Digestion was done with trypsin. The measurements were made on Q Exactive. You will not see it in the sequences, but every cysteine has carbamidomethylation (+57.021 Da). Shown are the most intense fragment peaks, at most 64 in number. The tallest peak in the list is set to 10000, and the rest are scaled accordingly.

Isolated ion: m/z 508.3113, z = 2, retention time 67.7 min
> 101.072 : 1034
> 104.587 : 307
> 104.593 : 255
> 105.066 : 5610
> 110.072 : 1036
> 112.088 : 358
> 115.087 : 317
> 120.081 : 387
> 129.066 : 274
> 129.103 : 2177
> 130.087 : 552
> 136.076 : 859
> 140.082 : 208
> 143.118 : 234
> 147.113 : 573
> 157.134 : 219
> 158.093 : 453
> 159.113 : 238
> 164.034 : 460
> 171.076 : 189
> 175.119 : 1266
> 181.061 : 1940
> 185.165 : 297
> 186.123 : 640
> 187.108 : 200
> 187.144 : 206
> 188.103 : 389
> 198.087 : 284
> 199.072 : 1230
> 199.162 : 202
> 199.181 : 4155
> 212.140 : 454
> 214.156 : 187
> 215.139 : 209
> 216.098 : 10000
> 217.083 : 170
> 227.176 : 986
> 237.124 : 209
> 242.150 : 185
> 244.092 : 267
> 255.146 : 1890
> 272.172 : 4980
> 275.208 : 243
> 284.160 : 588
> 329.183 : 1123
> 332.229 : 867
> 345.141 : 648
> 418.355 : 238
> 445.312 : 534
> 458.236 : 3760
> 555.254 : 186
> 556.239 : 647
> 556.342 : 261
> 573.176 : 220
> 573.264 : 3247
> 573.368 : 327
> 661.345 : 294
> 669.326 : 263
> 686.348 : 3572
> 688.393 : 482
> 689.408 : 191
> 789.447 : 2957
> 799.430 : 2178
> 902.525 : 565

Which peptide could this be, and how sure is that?
LLTDQLGKK (prob. 0.99)

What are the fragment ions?
a2+	199.18
y7+	789.45
y1-H2O+	129.10
imm Q	101.07
b2+	227.18
y3+	332.23
y1+	147.11
y8+	902.53
y1-NH3+	130.09
y4+	445.31
y6+	688.39
y5+	573.37
y5-NH3+	556.34
y2+	275.21

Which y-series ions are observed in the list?
y1, y2, y3, y4, y5, y6, y7 and y8.